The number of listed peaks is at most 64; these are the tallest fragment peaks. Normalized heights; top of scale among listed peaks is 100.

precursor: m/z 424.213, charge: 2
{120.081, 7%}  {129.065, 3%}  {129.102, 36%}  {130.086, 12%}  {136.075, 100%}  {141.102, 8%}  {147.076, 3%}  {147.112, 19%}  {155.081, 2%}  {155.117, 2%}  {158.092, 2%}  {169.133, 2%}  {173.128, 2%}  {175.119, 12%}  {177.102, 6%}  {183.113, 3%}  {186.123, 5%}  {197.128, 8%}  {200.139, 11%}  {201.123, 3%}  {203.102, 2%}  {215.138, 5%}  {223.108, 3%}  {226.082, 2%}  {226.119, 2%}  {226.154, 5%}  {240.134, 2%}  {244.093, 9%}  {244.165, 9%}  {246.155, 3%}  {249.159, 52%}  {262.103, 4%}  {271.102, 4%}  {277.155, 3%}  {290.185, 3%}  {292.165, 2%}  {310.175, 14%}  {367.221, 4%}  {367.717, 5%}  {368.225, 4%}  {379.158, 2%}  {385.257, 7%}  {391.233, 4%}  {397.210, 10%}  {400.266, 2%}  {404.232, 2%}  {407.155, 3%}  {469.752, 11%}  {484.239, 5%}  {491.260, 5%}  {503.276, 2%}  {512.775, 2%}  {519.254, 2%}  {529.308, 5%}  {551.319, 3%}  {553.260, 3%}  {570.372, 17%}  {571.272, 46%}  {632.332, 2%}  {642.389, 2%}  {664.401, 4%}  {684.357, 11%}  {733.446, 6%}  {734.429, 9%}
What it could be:
- YISSSYK (confidence 99%)
Modified residues: none
Chemical formula: C39H58N8O13
Explained intensity: 61%
Neutral mass: 846.411 Da
Residues the ladder does not order: none
Fragment matches: 147.112 y1 | 310.175 y2 | 397.210 y3 | 484.239 y4 | 571.272 y5 | 684.357 y6 | 277.155 b2 | 129.102 y1-H2O | 130.086 y1-NH3 | 292.165 y2-H2O | 553.260 y5-H2O | 249.159 a2 | 173.128 int. IS-CO | 183.113 int. IS-H2O | 201.123 int. IS | 244.093 int. SSS-H2O | 262.103 int. SSS | 136.075 immonium Y

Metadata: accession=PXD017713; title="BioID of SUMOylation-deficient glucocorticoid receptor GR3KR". In terms of species, the sample is from Homo sapiens. Sample details: strain: Flp-In 293 T-REx; material: cells; genotype: BirA*-GR3KR SUMOylation-deficient glucocorticoid receptor (K277,293,703R), tetracycline-inducible; treatment: dexamethasone; time: 6 h; extract: Strep-Tactin biotin pull-down. Cleavage enzyme: trypsin. Data were collected with HCD fragmentation on LTQ Orbitrap Elite.